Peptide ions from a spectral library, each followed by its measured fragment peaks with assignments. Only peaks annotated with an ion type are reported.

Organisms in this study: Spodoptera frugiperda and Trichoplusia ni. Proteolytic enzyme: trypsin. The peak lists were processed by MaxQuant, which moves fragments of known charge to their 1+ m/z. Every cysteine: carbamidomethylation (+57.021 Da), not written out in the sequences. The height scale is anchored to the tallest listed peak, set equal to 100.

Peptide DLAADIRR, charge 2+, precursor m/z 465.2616
112.087 ... 11.6 [imm R-NH3]
158.092 ... 14.5 [y1-NH3]
175.119 ... 100.0 [y1]
201.123 ... 98.4 [a2]
229.118 ... 38.6 [b2]
300.155 ... 12.1 [b3]
427.277 ... 8.7 [y3-NH3]
444.305 ... 9.3 [y3]
613.341 ... 15.0 [y5-NH3]
630.367 ... 10.5 [y5]
684.379 ... 19.2 [y6-NH3]
701.405 ... 23.3 [y6]
814.488 ... 46.0 [y7]
929.515 ... 58.9 [precursor]
Confidence in the match: 0.95

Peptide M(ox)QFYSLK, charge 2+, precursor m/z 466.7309
120.081 ... 97.8 [imm F]
129.102 ... 100.0 [y1-H2O]
130.086 ... 56.2 [y1-NH3]
136.076 ... 31.0 [imm Y]
147.113 ... 79.4 [y1]
212.103 ... 12.0 [b2-CH4SO]
259.075 ... 8.6 [b2-NH3]
260.197 ... 25.9 [y2]
276.102 ... 15.2 [b2]
347.228 ... 40.2 [y3]
359.171 ... 7.8 [b3-CH4SO]
380.160 ... 11.5 [int FYS-H2O]
398.169 ... 11.1 [int FYS]
423.170 ... 11.6 [b3]
510.292 ... 33.5 [y4]
657.359 ... 23.9 [y5]
768.392 ... 22.2 [y6-NH3]
Confidence in the match: 0.99

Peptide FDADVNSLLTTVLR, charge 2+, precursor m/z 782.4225
120.081 ... 61.8 [imm F]
158.092 ... 2.7 [y1-NH3]
159.077 ... 3.8 [int DA-CO]
173.129 ... 2.9 [int SL-CO]
175.119 ... 28.8 [y1]
187.072 ... 8.5 [int DA]
187.108 ... 6.8 [int DV-CO]
201.123 ... 4.9 [int SL]
202.082 ... 2.8 [int NS]
214.118 ... 5.0 [int VN]
215.102 ... 5.0 [int DV]
235.108 ... 21.9 [a2]
263.103 ... 66.8 [b2]
271.176 ... 4.7 [y2-NH3]
288.203 ... 8.9 [y2]
302.098 ... 19.7 [int DAD]
315.167 ... 4.4 [int NSL]
334.141 ... 12.9 [b3]
387.270 ... 6.5 [y3]
401.165 ... 6.0 [int DADV]
449.166 ... 33.1 [b4]
488.318 ... 9.9 [y4]
520.241 ... 6.1 [a5]
548.237 ... 2.9 [b5]
589.367 ... 27.8 [y5]
702.451 ... 41.5 [y6]
815.535 ... 24.7 [y7]
902.566 ... 40.6 [y8]
999.590 ... 11.8 [y9-NH3]
1016.609 ... 100.0 [y9]
1098.655 ... 3.9 [y10-NH3]
1115.678 ... 28.7 [y10]
1230.706 ... 18.5 [y11]
1301.743 ... 13.0 [y12]
1416.768 ... 4.5 [y13]
Confidence in the match: 0.99

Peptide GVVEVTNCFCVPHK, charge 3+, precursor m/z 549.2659
110.071 ... 22.2 [imm H]
120.081 ... 48.8 [imm F]
129.102 ... 100.0 [a2]
130.086 ... 14.0 [y1-NH3]
133.043 ... 9.1 [imm C(cam)]
147.113 ... 20.6 [y1]
157.097 ... 19.4 [b2]
169.133 ... 7.1 [int VP-CO]
173.128 ... 6.5 [int VT-CO]
183.113 ... 9.6 [int VT-H2O]
197.128 ... 10.2 [int VP]
201.123 ... 38.5 [int VT]
216.098 ... 6.6 [int TN]
229.118 ... 30.6 [int VE]
235.119 ... 22.2 [int PH]
256.165 ... 6.7 [b3]
266.161 ... 5.3 [y2-H2O]
284.171 ... 10.4 [y2]
363.213 ... 9.6 [y3-H2O]
381.224 ... 48.7 [y3]
480.293 ... 4.6 [y4]
640.325 ... 10.3 [y5]
787.393 ... 14.6 [y6]
947.421 ... 11.9 [y7]
1061.461 ... 6.7 [y8]
1162.510 ... 7.3 [y9]
Confidence in the match: 0.99

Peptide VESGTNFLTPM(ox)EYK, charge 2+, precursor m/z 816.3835
120.081 ... 16.4 [imm F]
129.102 ... 19.5 [y1-H2O]
130.086 ... 9.7 [y1-NH3]
136.076 ... 15.5 [imm Y]
147.113 ... 20.4 [y1]
198.088 ... 4.9 [int TN-H2O]
199.071 ... 6.3 [int ES-H2O]
201.123 ... 64.1 [a2]
216.098 ... 10.2 [int TN]
217.082 ... 5.2 [int ES]
228.098 ... 8.4 [int SGT-H2O]
229.118 ... 50.0 [b2]
234.123 ... 6.3 [int NF-CO]
245.096 ... 10.4 [int PM(ox)]
246.108 ... 5.2 [int SGT]
262.120 ... 5.6 [int NF]
310.176 ... 22.2 [y2]
316.149 ... 6.0 [b3]
360.152 ... 4.8 [int SGTN]
373.174 ... 6.7 [b4]
374.137 ... 16.2 [int PM(ox)E]
421.209 ... 10.8 [y3-H2O]
439.224 ... 14.1 [y3]
475.183 ... 5.1 [int TPM(ox)E]
522.255 ... 5.7 [y4-CH4SO]
537.199 ... 9.9 [int PM(ox)EY]
586.255 ... 4.8 [y4]
619.310 ... 67.7 [y5-CH4SO]
665.298 ... 8.0 [y5-H2O]
683.307 ... 100.0 [y5]
720.356 ... 29.4 [y6-CH4SO]
784.355 ... 41.2 [y6]
833.440 ... 19.8 [y7-CH4SO]
897.438 ... 24.4 [y7]
980.514 ... 12.4 [y8-CH4SO]
1044.506 ... 17.4 [y8]
1158.554 ... 8.0 [y9]
1339.655 ... 9.6 [y12-CH4SO]
1403.652 ... 6.0 [y12]
Confidence in the match: 0.99